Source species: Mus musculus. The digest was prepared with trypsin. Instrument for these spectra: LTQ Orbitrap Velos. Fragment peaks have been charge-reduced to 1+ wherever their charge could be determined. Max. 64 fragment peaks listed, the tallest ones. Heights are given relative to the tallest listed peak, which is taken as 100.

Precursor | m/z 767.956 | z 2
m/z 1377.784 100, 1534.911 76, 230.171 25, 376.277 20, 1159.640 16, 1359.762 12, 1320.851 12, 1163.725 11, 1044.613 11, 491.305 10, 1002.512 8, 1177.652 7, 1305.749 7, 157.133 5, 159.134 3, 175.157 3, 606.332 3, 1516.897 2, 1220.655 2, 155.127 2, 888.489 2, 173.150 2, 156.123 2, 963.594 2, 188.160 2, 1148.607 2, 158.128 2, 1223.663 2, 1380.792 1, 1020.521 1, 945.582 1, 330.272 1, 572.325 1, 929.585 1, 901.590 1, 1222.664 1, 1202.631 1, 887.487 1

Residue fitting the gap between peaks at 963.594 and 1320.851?
The separation is 357.257, consistent with lysine (K) with a TMT 6/10/11-plex tag at residue mass 357.258.

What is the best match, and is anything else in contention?
[+42.0106]-GDK[+229.1629]K[+229.1629]DDK[+229.1629] - 0.99

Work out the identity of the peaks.
376.28 = y1, 491.31 = y2, 606.33 = y3, 963.59 = y4, 1320.85 = y5, 572.33 = b3, 929.59 = b4, 1044.61 = b5, 1159.64 = b6, 945.58 = y4-H2O, 901.59 = a4, 1534.91 = prec, 230.17 = cleaved tag

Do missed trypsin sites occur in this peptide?
2: after K3 and K4.